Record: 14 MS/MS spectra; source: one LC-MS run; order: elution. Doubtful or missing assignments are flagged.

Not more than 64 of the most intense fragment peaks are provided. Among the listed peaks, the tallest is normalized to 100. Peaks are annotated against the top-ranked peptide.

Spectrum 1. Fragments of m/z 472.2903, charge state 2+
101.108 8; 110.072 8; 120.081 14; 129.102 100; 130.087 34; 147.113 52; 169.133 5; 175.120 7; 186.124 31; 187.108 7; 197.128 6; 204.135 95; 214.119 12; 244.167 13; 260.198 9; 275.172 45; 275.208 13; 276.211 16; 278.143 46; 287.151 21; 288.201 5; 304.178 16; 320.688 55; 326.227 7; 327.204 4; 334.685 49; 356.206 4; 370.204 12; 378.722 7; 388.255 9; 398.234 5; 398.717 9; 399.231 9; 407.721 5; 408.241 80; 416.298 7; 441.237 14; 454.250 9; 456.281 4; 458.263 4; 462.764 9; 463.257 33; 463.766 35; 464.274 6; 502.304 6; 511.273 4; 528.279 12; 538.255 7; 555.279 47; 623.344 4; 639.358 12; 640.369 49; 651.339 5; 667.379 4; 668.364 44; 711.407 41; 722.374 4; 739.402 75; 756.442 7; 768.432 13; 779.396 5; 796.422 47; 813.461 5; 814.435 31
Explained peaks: 101.11 is Imm-K, 129.10 is y1-H2O, 130.09 is y1-NH3, 147.11 is y1, 399.23 is b3, 416.30 is y3, 463.77 is prec-NH3(2+), 528.28 is b4, 623.34 is b5-H2O
ID: RLEEIRK
Chance of being right: 0.70
Other contenders: something else (prob. 0.30)
Neutral mass: 942.566 Da
Likely also present: FRHNLAGK/2 at m/z 471.77, with 204.14 is y2, 275.17 is y3, 304.18 is b2, 388.26 is y4, 441.24 is b3, 555.28 is b4, 639.36 is y6, 668.36 is b5, 739.40 is b6, 796.42 is b7

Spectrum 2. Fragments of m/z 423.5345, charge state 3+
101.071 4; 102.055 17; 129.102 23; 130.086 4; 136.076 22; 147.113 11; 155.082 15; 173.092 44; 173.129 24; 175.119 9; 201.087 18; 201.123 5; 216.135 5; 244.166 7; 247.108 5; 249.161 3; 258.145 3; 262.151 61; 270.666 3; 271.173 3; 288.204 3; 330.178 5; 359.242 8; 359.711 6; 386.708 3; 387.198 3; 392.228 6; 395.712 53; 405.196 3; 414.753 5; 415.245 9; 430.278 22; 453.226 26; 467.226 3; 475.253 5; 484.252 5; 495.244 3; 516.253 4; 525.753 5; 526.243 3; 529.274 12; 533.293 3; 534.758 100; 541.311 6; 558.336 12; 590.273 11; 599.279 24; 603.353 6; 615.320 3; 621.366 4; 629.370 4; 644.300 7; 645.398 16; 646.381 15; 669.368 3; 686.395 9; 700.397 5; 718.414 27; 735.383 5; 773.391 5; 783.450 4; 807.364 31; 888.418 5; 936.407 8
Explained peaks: 102.06 is Imm-E, 136.08 is Imm-Y, 173.09 is a2, 173.13 is int. TV-CO, 175.12 is y1, 201.09 is b2, 201.12 is int. TV, 258.15 is int. GTV, 262.15 is y2, 386.71 is y7-H2O(2+), 387.20 is y7-NH3(2+), 395.71 is y7(2+), 453.23 is y8(2+), 516.25 is y4-NH3, 525.75 is y9-H2O(2+), 526.24 is y9-NH3(2+), 534.76 is y9(2+), 590.27 is y10-H2O(2+), 599.28 is y10(2+), 615.32 is y5-NH3, 773.39 is y7-NH3, 888.42 is y8-NH3
ID: AEYDGTVRDSR
Chance of being right: 0.99
Other contenders: none
Chemical formula: C51H81N17O21
Theoretical neutral mass: 1267.5793 Da
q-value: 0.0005
Neutral mass: 1267.582 Da
Likely also present: SKNPGPGAQAAIR/3 at m/z 422.90, with 216.14 is b2, 288.20 is y2, 330.18 is b3, 359.24 is y3, 430.28 is y4, 484.25 is b5, 558.34 is y5, 629.37 is y6, 686.40 is y7, 783.45 is y8

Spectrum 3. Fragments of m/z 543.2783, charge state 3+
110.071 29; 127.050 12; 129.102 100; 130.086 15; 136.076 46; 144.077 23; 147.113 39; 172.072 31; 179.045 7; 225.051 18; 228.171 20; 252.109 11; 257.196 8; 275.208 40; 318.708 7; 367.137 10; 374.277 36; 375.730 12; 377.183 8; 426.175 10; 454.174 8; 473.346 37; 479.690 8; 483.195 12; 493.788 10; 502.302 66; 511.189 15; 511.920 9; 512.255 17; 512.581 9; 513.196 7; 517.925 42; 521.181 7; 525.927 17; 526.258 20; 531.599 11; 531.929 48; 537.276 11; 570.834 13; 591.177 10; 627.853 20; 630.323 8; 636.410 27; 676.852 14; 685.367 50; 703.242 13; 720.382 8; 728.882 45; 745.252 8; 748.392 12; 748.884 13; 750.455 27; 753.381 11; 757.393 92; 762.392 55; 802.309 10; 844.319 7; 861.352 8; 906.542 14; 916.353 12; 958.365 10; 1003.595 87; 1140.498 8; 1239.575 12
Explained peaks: 110.07 is Imm-H, 129.10 is y1-H2O, 130.09 is y1-NH3, 136.08 is Imm-Y, 144.08 is a2, 147.11 is y1, 172.07 is b2, 228.17 is int. VK, 252.11 is int. NH, 257.20 is y2-H2O, 275.21 is y2, 318.71 is y5(2+), 367.14 is int. DNH, 374.28 is y3, 375.73 is y6(2+), 377.18 is int. VNY, 473.35 is y4, 493.79 is y9-NH3(2+), 502.30 is y9(2+), 537.28 is prec-H2O(3+), 570.83 is y10(2+), 627.85 is y11(2+), 630.32 is int. PGVNYV, 636.41 is y5, 676.85 is y12-NH3(2+), 685.37 is y12(2+), 728.88 is y13(2+), 748.39 is y14-H2O(2+), 748.88 is y14-NH3(2+), 750.46 is y6, 757.39 is y14(2+), 861.35 is b9-NH3, 906.54 is y8, 1003.60 is y9
ID: NGSDNHPGVNYVVKK
Chance of being right: 0.99
Other contenders: none
Chemical formula: C70H110N22O23
Theoretical neutral mass: 1626.8114 Da
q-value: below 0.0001
Neutral mass: 1626.813 Da

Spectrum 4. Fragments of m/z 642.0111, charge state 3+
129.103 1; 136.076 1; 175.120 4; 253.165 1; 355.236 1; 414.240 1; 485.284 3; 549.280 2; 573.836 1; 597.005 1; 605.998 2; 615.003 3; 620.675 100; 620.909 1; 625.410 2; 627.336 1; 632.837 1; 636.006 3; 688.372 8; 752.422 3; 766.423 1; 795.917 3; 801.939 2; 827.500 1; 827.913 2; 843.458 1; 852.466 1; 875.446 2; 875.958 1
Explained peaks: 136.08 is Imm-Y, 175.12 is y1, 253.17 is b2-NH3, 485.28 is y5-CH4SO, 549.28 is y5, 573.84 is b9(2+), 620.68 is prec-CH4SO(3+), 636.01 is prec-H2O(3+), 688.37 is b11(2+), 766.42 is b13(2+), 795.92 is y14-CH4SO(2+), 801.94 is b14(2+), 827.50 is b7, 827.91 is y14(2+), 875.45 is b15(2+)
ID: LREITTIYRNDGVAM[Oxidation]R
Chance of being right: 0.90
Other contenders: none
Chemical formula: C81H138N26O26S
Theoretical neutral mass: 1922.9996 Da
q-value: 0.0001
Neutral mass: 1923.011 Da

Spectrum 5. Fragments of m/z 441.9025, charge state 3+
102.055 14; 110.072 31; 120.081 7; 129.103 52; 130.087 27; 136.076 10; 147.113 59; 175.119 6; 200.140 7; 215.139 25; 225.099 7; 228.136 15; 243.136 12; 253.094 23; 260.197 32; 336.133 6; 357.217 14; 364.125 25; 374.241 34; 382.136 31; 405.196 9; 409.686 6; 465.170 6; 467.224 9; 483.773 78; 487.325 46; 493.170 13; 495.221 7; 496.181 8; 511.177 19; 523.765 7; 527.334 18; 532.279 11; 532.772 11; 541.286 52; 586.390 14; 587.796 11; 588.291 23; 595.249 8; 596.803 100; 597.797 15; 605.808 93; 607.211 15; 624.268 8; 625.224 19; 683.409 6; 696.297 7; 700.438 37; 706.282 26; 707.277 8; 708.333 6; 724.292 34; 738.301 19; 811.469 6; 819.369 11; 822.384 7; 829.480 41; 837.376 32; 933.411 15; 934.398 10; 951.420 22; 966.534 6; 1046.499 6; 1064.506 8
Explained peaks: 102.06 is Imm-E, 110.07 is Imm-H, 129.10 is y1-H2O, 130.09 is y1-NH3, 147.11 is y1, 200.14 is int. LN-CO, 215.14 is a2, 225.10 is int. DH-CO, 228.14 is int. LN, 243.14 is b2, 253.09 is int. DH, 260.20 is y2, 357.22 is y3-NH3, 364.13 is int. EDH-H2O, 374.24 is y3, 382.14 is int. EDH, 467.22 is b8-NH3(2+), 483.77 is y8(2+), 487.33 is y4, 495.22 is b4, 496.18 is int. DHEN, 511.18 is int. EDHE, 532.28 is y9-H2O(2+), 532.77 is y9-NH3(2+), 541.29 is y9(2+), 586.39 is y5, 596.80 is y10-H2O(2+), 605.81 is y10(2+), 624.27 is b5, 683.41 is y6-NH3, 700.44 is y6, 738.30 is b6, 811.47 is y7-H2O, 819.37 is b7-H2O, 829.48 is y7, 837.38 is b7, 966.53 is y8, 1046.50 is b9-H2O, 1064.51 is b9
ID: IEDHENVLNLK
Chance of being right: 0.99
Other contenders: none
Chemical formula: C57H94N16O20
Theoretical neutral mass: 1322.6830 Da
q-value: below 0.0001
Neutral mass: 1322.686 Da

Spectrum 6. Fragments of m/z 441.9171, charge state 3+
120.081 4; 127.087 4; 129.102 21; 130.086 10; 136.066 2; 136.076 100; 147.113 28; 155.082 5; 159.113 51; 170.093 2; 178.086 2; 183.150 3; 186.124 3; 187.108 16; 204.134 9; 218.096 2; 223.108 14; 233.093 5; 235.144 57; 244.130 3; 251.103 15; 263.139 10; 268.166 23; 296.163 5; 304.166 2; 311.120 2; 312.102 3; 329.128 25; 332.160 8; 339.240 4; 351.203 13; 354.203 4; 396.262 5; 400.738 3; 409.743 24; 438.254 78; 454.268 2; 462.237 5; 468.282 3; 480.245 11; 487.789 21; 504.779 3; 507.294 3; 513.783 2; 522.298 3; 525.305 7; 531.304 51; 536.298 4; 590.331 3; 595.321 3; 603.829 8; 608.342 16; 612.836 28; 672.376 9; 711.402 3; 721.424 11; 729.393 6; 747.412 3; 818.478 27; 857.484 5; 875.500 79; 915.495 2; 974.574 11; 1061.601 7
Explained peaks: 120.08 is Imm-F, 127.09 is int. GP-CO, 129.10 is y1-H2O, 130.09 is y1-NH3, 136.08 is Imm-Y, 147.11 is y1, 155.08 is int. GP, 186.12 is y2-H2O, 187.11 is y2-NH3, 204.13 is y2, 223.11 is int. YS-CO, 233.09 is int. YS-H2O, 235.14 is a2, 244.13 is int. SVG, 251.10 is int. YS, 263.14 is b2, 268.17 is int. GPL, 296.16 is y5-NH3(2+), 332.16 is b3-H2O, 339.24 is int. PLK, 351.20 is y3, 396.26 is int. GPLK, 400.74 is y7-H2O(2+), 409.74 is y7(2+), 438.25 is y8(2+), 462.24 is y4-H2O, 468.28 is int. PLKE, 480.25 is y4, 487.79 is y9(2+), 522.30 is y10-H2O(2+), 531.30 is y10(2+), 590.33 is y5-H2O, 603.83 is y11-H2O(2+), 608.34 is y5, 612.84 is y11(2+), 672.38 is int. PLKEFG, 721.42 is y6, 818.48 is y7, 857.48 is y8-H2O, 875.50 is y8, 974.57 is y9, 1061.60 is y10
ID: VYSVGPLKEFGK
Chance of being right: 0.99
Other contenders: none
Chemical formula: C63H98N14O17
Theoretical neutral mass: 1322.7234 Da
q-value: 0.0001
Neutral mass: 1322.729 Da

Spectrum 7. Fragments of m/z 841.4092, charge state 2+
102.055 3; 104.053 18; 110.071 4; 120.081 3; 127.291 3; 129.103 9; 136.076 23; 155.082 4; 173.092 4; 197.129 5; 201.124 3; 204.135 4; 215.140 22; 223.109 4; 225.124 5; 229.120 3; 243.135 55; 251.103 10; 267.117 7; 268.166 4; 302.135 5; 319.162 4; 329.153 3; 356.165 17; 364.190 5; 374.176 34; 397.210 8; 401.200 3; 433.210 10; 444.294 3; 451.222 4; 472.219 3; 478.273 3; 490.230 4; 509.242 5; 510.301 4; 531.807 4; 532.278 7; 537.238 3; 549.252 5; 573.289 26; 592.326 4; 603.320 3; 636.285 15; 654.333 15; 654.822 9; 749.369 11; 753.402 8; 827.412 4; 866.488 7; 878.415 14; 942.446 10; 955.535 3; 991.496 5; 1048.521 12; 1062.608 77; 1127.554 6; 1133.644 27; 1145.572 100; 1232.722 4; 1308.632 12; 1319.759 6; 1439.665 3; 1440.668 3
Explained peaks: 102.06 is a1, 104.05 is Imm-M, 129.10 is y1-H2O, 136.08 is Imm-Y, 155.08 is int. PG, 201.12 is int. IS, 204.14 is y2, 215.14 is a2, 225.12 is b2-H2O, 243.14 is b2, 268.17 is int. PGI, 302.14 is y3-NH3, 319.16 is y3, 356.17 is b3-H2O, 374.18 is b3, 397.21 is int. PGIE, 509.24 is a4, 537.24 is b4, 549.25 is y5, 573.29 is y11(2+), 636.29 is y6, 654.82 is y12(2+), 749.37 is y7, 878.42 is y8, 991.50 is y9, 1048.52 is y10, 1127.55 is y11-H2O, 1145.57 is y11, 1308.63 is y12, 1439.67 is y13, 1440.67 is y13 13C
ID: ELMYPGIEISTEDGK
Chance of being right: 0.99
Other contenders: none
Chemical formula: C73H116N16O27S
Theoretical neutral mass: 1680.7917 Da
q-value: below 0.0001
Neutral mass: 1680.804 Da

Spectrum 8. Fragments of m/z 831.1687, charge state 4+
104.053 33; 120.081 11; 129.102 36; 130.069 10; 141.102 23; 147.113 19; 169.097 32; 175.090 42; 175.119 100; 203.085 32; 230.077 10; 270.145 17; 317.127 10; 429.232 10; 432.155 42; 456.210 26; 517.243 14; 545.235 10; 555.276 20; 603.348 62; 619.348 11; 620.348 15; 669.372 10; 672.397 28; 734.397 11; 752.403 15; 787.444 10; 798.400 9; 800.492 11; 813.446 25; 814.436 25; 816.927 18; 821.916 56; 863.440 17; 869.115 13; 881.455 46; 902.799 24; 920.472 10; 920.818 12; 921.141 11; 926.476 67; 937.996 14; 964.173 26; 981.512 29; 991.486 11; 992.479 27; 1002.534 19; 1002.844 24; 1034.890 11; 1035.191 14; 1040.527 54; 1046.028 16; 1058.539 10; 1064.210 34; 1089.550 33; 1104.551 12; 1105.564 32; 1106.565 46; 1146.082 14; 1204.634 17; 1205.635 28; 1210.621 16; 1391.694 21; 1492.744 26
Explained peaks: 104.05 is Imm-M, 129.10 is y1-H2O, 147.11 is y1, 175.09 is a2, 203.09 is b2, 230.08 is int. ND, 317.13 is b3, 429.23 is int. EVTV, 432.16 is b4, 517.24 is a5, 545.24 is b5, 672.40 is y6, 752.40 is y13(2+), 800.49 is y7, 816.93 is y14(2+), 869.12 is y23(3+), 881.46 is y15(2+), 902.80 is y24(3+), 926.48 is y25(3+), 938.00 is y16(2+), 964.17 is y26(3+), 981.51 is y17(2+), 992.48 is b27(3+), 1040.53 is y28(3+), 1046.03 is y18(2+), 1064.21 is y29(3+), 1089.55 is y19(2+), 1146.08 is y20(2+), 1210.62 is y21(2+)
ID: MANDIATGKELSESIEEMSEKEVKPEVTVK
Chance of being right: 0.99
Other contenders: none
Chemical formula: C140H237N35O53S2
Theoretical neutral mass: 3320.6367 Da
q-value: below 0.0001
Neutral mass: 3320.646 Da

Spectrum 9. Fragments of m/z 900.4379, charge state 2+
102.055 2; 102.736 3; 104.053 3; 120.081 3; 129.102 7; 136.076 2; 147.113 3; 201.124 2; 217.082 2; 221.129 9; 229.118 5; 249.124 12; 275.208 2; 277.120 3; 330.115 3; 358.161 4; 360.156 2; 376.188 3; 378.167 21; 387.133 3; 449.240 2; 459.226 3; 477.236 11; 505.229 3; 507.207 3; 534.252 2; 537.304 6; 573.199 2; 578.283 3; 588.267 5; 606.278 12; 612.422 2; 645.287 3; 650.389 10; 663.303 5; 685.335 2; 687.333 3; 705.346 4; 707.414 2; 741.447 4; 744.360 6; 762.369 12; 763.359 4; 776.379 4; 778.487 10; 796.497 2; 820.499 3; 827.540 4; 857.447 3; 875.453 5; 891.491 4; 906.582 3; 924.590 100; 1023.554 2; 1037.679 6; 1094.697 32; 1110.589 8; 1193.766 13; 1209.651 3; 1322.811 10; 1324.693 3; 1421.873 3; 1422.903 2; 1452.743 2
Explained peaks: 102.06 is a1, 104.05 is Imm-M, 120.08 is Imm-F, 129.10 is y1-H2O, 147.11 is y1, 217.08 is b2, 330.12 is b3-H2O, 387.13 is b4-H2O, 573.20 is b6-H2O, 1023.55 is y8, 1110.59 is y9, 1209.65 is y10, 1324.69 is y11, 1452.74 is y13
ID: ESMGADVSEFDLKIMK
Chance of being right: 0.90
Other contenders: none
Chemical formula: C77H126N18O27S2
Theoretical neutral mass: 1798.8481 Da
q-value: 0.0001
Neutral mass: 1798.861 Da
Likely also present: TFEVEVGIPPASALIKK/2 at m/z 900.02, with 249.12 is b2, 275.21 is y2, 378.17 is b3, 477.24 is b4, 606.28 is b5, 705.35 is b6, 762.37 is b7, 827.54 is y8, 875.45 is b8, 924.59 is y9, 1037.68 is y10, 1094.70 is y11, 1193.77 is y12, 1322.81 is y13, 1421.87 is y14

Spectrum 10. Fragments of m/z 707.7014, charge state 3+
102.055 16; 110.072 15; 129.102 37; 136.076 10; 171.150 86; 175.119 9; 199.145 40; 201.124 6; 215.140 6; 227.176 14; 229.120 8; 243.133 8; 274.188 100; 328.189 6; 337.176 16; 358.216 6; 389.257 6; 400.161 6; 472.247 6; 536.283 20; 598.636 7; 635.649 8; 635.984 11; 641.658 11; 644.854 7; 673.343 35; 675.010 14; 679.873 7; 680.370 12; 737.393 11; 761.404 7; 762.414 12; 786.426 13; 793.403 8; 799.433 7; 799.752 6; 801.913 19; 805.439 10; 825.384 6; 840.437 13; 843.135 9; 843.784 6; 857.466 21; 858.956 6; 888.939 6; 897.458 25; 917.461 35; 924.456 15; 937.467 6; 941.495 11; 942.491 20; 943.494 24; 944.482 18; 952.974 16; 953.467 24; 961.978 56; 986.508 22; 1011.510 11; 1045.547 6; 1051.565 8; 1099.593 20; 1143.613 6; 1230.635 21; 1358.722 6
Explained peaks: 102.06 is Imm-E, 110.07 is Imm-H, 136.08 is Imm-Y, 171.15 is a2, 175.12 is y1, 199.15 is b2, 201.12 is int. VE-CO, 215.14 is int. LE-CO, 229.12 is int. VE, 243.13 is int. LE, 274.19 is y2, 328.19 is b3, 337.18 is y5(2+), 400.16 is int. HFD, 536.28 is y4, 598.64 is y15(3+), 641.66 is y16(3+), 673.34 is y5, 679.87 is y11(2+), 761.40 is y12(2+), 786.43 is y6, 793.40 is b14(2+), 840.44 is y14(2+), 857.47 is y7, 888.94 is y15-NH3(2+), 897.46 is y15(2+), 924.46 is b16(2+), 952.97 is y16-H2O(2+), 953.47 is y16-NH3(2+), 961.98 is y16(2+), 986.51 is y8, 1011.51 is y17(2+), 1099.59 is y9, 1230.64 is y10, 1358.72 is y11
ID: VVENGTYKMLEALHFDVR
Chance of being right: 0.99
Other contenders: none
Chemical formula: C95H149N25O28S
Theoretical neutral mass: 2120.0725 Da
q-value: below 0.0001
Neutral mass: 2120.082 Da

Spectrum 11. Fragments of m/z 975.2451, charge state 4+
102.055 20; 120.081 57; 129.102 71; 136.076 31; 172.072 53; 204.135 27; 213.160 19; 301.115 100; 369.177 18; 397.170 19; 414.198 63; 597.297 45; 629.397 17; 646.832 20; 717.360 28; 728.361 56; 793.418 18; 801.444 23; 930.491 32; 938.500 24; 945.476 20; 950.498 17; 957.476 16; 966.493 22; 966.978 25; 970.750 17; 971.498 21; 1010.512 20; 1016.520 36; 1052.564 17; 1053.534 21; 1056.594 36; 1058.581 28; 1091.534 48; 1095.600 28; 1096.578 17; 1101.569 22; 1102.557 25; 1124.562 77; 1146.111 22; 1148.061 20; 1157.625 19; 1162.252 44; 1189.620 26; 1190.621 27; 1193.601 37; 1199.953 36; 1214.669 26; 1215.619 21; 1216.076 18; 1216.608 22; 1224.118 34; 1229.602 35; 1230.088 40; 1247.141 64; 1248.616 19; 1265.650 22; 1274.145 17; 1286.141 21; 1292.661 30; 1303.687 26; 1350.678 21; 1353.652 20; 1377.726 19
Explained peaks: 102.06 is Imm-E, 129.10 is y1-H2O, 136.08 is Imm-Y, 172.07 is b2, 204.14 is y2, 301.12 is b3, 397.17 is b4-NH3, 414.20 is b4, 728.36 is y6, 793.42 is b14-H2O(2+), 938.50 is y8, 970.75 is prec-H2O(4+), 1091.53 is y18(2+), 1101.57 is y9, 1124.56 is y28(3+), 1148.06 is y19(2+), 1162.25 is y29(3+), 1199.95 is y30(3+), 1216.61 is y10, 1229.60 is y20(2+), 1286.14 is y21(2+), 1353.65 is y11
ID: NGELIVDESLEKLYIDDDLEKIHDYPIPTYYGK
Chance of being right: 0.90
Other contenders: none
Chemical formula: C178H269N39O59
Theoretical neutral mass: 3896.9248 Da
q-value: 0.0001
Neutral mass: 3896.951 Da
Likely also present: ISLFEKMTGADVIDSTSDDEKIVFVVKEGDIGAAIGK/4 at m/z 975.27, with 629.40 is y7, 801.44 is y9, 930.49 is y10, 1058.58 is y11, 1292.66 is b12

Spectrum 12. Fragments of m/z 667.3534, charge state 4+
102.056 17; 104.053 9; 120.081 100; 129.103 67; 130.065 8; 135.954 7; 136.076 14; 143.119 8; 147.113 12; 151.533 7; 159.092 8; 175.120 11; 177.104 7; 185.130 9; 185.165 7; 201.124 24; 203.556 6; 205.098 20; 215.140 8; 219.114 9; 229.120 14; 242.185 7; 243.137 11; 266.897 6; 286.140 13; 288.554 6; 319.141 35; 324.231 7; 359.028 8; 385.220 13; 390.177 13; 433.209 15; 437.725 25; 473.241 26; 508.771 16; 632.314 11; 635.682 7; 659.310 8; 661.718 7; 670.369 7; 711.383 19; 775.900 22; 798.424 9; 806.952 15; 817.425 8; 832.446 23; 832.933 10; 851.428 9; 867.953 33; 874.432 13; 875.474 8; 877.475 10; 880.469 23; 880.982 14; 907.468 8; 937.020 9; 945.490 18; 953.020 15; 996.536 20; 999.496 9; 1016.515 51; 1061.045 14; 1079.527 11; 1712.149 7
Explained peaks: 102.06 is Imm-E, 104.05 is Imm-M, 120.08 is Imm-F, 129.10 is y1-H2O, 147.11 is y1, 177.10 is a2, 205.10 is b2, 286.14 is int. GLD, 433.21 is b4, 635.68 is y17(3+), 711.38 is y12(2+), 775.90 is y13(2+), 832.45 is y14(2+), 867.95 is y15(2+), 953.02 is y17(2+), 996.54 is y18(2+), 1061.05 is y19(2+), 1079.53 is y9
ID: FGLDIESGIALETIKMAEKMENVK
Chance of being right: 0.90
Other contenders: none
Chemical formula: C117H196N28O38S2
Theoretical neutral mass: 2665.3707 Da
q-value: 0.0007
Neutral mass: 2665.384 Da

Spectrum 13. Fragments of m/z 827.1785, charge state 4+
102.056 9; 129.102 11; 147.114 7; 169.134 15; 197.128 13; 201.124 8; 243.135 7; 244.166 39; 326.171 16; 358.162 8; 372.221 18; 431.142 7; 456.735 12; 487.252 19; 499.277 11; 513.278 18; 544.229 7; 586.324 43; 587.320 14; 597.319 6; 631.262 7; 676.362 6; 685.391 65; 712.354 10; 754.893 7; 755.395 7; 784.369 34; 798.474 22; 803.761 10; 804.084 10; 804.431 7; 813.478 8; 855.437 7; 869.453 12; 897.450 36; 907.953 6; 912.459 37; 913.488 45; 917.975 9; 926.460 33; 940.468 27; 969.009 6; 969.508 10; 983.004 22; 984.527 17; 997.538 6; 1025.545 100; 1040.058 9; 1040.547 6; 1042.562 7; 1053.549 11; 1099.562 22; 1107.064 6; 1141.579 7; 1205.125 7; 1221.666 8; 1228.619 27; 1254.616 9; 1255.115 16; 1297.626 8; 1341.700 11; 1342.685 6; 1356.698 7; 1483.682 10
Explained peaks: 102.06 is Imm-E, 129.10 is y1-H2O, 147.11 is y1, 169.13 is int. PV-CO, 197.13 is int. PV, 243.14 is int. IE, 244.17 is y2, 326.17 is int. PVE, 358.16 is int. IED, 372.22 is y4, 431.14 is int. EDAD, 456.74 is b8(2+), 487.25 is y5, 513.28 is b9(2+), 586.32 is y6, 685.39 is y7, 754.89 is b14(2+), 755.40 is b14(2+) 13C, 798.47 is y8, 855.44 is b7, 912.46 is b8, 913.49 is y9, 926.46 is b17(2+), 983.00 is b18(2+), 984.53 is y10, 1025.55 is b9, 1099.56 is y11, 1221.67 is b11, 1228.62 is y12, 1254.62 is b23(2+), 1255.12 is b23(2+) 13C, 1341.70 is y13
ID: KHLFEEAGIPVEGTLDDIIEDADIVVDGAPK
Chance of being right: 0.95
Other contenders: none
Chemical formula: C147H233N35O51
Theoretical neutral mass: 3304.6715 Da
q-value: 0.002
Neutral mass: 3304.685 Da

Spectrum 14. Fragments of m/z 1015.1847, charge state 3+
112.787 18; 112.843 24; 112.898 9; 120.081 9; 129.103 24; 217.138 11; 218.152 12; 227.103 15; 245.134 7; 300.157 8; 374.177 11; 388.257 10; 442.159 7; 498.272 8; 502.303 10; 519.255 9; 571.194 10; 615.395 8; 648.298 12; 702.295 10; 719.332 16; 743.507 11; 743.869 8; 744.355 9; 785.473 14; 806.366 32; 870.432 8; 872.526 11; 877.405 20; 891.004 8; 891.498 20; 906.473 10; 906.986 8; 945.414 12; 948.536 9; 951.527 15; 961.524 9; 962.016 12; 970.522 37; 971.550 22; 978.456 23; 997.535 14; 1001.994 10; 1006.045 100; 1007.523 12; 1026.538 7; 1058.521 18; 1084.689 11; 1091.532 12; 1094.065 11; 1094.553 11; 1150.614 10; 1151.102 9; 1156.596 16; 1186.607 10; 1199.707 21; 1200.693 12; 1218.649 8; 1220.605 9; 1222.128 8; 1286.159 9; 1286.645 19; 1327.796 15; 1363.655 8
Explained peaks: 217.14 is a2, 245.13 is b2, 374.18 is b3, 744.36 is b7, 1001.99 is y18(2+), 1026.54 is y19-CH4SO(2+), 1058.52 is y19(2+), 1094.07 is y20(2+), 1150.61 is y21(2+), 1156.60 is y10, 1286.16 is y24(2+)
ID: MLEVEAALALAESELGM[Oxidation]IPKEAAEEINR
Chance of being right: 0.90
Other contenders: none
Chemical formula: C130H219N33O46S2
Theoretical neutral mass: 3042.5253 Da
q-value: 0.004
Neutral mass: 3042.532 Da

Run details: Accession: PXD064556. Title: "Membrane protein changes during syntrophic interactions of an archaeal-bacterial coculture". Species in the dataset: Nitratidesulfovibrio vulgaris str. Hildenborough and Methanococcus maripaludis S2. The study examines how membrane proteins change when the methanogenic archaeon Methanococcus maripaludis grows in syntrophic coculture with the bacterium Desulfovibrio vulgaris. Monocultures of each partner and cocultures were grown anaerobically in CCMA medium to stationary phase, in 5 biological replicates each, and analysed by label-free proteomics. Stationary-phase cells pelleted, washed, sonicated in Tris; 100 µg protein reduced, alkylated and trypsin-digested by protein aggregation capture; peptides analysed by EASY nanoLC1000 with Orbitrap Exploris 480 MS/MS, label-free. Conditions of this sample: treatment: monoculture; material: whole cells; medium: CCMA medium, anaerobic, 37 °C; time: stationary phase. enzyme=trypsin. Data were collected with HCD fragmentation on Orbitrap Exploris 480.